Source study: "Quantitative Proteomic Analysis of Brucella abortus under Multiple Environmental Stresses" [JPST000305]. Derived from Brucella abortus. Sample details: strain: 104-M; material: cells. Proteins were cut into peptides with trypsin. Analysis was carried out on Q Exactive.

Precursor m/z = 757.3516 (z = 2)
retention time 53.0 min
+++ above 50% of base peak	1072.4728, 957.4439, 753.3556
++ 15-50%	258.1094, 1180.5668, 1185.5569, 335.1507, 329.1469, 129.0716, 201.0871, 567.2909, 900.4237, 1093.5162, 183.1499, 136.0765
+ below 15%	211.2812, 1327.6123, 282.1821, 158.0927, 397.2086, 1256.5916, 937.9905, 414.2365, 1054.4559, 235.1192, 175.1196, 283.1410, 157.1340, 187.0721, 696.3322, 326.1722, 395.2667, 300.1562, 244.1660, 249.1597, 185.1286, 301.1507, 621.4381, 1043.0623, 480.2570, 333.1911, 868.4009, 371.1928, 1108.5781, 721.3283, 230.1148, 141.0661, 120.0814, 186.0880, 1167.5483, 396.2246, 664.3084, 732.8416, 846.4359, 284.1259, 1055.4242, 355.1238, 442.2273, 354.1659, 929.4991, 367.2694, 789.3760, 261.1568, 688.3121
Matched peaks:
y1 +R: 175.1196
y3 +SA: 333.1911
y4 +F: 480.2570
y5 +S: 567.2909
y6 +E: 696.3322
y7 +G: 753.3556
y8 +F: 900.4237
y9 +G: 957.4439
y10 +D: 1072.4728
y11 +L: 1185.5569
y12 +A: 1256.5916
b3 +AGE: 258.1094
b4 +A: 329.1469
b5 +L: 442.2273
y1-NH3: 158.0927
y10-H2O: 1054.4559
y11-H2O: 1167.5483
a3: 230.1148
a4: 301.1507
a5: 414.2365
internal-AL-CO: 157.1340
internal-AL: 185.1286
internal-GE: 187.0721
internal-EA: 201.0871
internal-ALD: 300.1562
internal-GEAL: 371.1928
imm F: 120.0814
Best match: AGEALDGFGESFSAR [very high]
Modifications: none; Chemical formula: C65H96N18O24; Calculated monoisotopic mass: 1512.6845 Da; Precursor mass error: +2.7 ppm; Explained intensity: 63%; Cleavages seen: 11 of 14; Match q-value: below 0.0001; Neutral mass: 1512.689 Da; Residues whose order the peaks leave open: A1-E3, S13-A14
Another precursor seems to contribute: NAPIALILHPHPQFGGTMNNK/3 at m/z 757.40, with b2 186.0880, y2 261.1568, b3 283.1410, b4 396.2246, y6 664.3084, y7 721.3283, y8 868.4009, y10 1093.5162